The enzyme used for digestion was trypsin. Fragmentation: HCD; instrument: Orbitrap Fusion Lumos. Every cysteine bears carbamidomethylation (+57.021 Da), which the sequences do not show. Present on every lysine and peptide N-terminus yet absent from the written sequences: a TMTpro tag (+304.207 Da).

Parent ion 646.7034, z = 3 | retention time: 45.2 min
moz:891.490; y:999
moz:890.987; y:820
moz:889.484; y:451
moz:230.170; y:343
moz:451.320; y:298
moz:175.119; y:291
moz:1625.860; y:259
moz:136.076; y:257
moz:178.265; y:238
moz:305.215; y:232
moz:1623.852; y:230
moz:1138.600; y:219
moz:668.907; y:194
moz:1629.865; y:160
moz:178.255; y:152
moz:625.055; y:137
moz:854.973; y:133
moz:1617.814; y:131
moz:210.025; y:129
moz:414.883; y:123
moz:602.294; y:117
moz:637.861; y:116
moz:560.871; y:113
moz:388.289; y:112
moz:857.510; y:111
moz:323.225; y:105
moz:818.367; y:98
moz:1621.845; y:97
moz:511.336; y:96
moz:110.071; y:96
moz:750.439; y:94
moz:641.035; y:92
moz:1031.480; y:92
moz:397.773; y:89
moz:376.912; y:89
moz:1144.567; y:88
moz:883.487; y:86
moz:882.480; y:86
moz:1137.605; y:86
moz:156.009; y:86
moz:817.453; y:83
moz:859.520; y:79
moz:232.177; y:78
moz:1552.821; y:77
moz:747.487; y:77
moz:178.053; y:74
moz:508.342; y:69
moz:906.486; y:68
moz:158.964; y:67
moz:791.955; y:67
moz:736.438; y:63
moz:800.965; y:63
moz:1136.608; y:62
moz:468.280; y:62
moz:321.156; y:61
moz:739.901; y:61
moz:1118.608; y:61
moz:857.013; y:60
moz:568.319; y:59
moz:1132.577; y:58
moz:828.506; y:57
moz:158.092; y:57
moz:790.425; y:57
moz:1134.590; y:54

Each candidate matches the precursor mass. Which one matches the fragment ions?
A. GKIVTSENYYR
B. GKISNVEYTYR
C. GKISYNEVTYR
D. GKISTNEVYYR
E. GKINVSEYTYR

Option E, GKINVSEYTYR.

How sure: 0.99
Peaks accounted for: 175.119 -> y1, 136.076 -> immonium Y, 305.215 -> intact tag, 668.907 -> b7++, 602.294 -> y4, 560.871 -> b5++, 818.367 -> y6, 511.336 -> b4++, 750.439 -> b8++, 1031.480 -> y8, 397.773 -> b2++, 1144.567 -> y9, 791.955 -> b9-H2O++, 800.965 -> b9++, 321.156 -> y2-NH3, 158.092 -> y1-NH3